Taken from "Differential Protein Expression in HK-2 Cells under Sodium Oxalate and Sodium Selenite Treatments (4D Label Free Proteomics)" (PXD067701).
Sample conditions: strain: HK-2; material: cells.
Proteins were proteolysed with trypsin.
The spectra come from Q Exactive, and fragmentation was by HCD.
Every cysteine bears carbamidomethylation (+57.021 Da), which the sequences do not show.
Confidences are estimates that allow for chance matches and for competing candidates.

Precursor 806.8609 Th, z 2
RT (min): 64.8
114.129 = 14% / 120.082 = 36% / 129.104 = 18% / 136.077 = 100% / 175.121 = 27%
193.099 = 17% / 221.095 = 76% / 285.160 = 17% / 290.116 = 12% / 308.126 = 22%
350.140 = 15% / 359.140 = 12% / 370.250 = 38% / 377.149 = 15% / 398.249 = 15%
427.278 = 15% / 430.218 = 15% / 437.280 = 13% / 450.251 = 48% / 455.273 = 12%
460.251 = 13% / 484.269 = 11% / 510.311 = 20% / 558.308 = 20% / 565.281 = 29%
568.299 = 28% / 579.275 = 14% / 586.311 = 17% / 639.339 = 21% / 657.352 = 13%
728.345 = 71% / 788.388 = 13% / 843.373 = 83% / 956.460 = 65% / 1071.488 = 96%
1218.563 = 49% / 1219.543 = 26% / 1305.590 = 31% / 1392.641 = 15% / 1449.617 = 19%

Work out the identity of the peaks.
y1 at 175.12 | y3 at 450.25 | y4 at 565.28 | y5 at 728.35 | y6 at 843.37 | y7 at 956.46 | y8 at 1071.49 | y9 at 1218.56 | y10 at 1305.59 | b2 at 221.10 | b3 at 308.13 | b3-H2O at 290.12 | b4-H2O at 377.15 | a2 at 193.10 | internal-SFD at 350.14 | imm. F at 120.08 | imm. Y at 136.08

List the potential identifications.
YGSSFDLDYDFQR
Match confidence: 99%